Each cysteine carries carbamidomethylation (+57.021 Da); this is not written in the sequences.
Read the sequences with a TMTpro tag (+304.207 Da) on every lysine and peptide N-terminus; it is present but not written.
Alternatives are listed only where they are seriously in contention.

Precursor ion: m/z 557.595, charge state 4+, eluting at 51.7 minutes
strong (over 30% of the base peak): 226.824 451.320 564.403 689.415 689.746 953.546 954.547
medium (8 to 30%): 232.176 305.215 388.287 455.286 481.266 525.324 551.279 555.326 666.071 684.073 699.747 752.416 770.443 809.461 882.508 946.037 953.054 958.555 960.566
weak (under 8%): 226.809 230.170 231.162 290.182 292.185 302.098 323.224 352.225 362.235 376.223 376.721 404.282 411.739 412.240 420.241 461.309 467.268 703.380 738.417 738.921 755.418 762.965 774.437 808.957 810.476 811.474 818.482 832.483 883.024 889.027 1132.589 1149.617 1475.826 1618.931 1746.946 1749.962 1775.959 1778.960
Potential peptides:
1) RLEEEGNKVLK (99%)
Elemental formula: C80[13C]21H174N20[15N]6O28; Bond coverage: 7 of 10; Observed mass: 2226.351 Da; Order not shown by the fragments: L2-E3, G6-N7, K8-V9
What each peak is: b1^2 at 231.162, tag ion at 305.215, b3^2 at 352.225, y1 at 451.320, b5^2 at 481.266, b9^3 at 555.326, y2 at 564.403, y8^2 at 762.965, b8-NH3^2 at 774.437, y9-H2O^2 at 818.482, b4 at 832.483, b10^2 at 889.027, b7 at 1132.589

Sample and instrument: Peptides were produced with trypsin as the protease. Tandem mass spectra were obtained on Orbitrap Fusion Lumos.